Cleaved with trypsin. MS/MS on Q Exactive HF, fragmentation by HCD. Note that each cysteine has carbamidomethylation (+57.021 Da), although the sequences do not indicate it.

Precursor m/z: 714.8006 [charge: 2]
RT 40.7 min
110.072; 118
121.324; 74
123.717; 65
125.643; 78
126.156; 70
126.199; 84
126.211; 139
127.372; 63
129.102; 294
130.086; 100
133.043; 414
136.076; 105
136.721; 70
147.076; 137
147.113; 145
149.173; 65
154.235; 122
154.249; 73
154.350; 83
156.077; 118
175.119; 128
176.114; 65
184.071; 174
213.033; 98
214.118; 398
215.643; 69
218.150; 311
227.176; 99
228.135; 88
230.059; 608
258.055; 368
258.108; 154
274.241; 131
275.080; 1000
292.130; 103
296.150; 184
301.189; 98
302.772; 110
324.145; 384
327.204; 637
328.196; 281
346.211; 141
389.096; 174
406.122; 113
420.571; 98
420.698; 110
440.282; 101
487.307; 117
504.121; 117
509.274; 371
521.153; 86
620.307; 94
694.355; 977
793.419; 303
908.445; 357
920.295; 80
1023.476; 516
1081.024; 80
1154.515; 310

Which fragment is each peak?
{"147.11": "y1 +K", "218.15": "y2 +A", "346.21": "y3 +Q", "509.27": "y4 +Y", "694.36": "y6 +GQ", "793.42": "y7 +V", "908.45": "y8 +D", "1023.48": "y9 +D", "1154.52": "y10 +M", "275.08": "b2 +CN", "406.12": "b3 +M", "521.15": "b4 +D", "129.10": "y1-H2O", "130.09": "y1-NH3", "328.20": "y3-H2O", "620.31": "y5-NH3", "258.06": "b2-NH3", "389.10": "b3-NH3", "504.12": "b4-NH3", "133.04": "a1", "292.13": "int QY", "136.08": "imm. Y"}

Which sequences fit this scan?
#1 CNMDDVGQYQAK, high

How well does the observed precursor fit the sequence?
Referenced to the computed m/z of 714.7978, the error is +4.0 ppm.

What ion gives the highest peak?
What appears at m/z 275.080 is b2, namely the first 2 residues (CN), charge 1+.

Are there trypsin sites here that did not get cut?
None.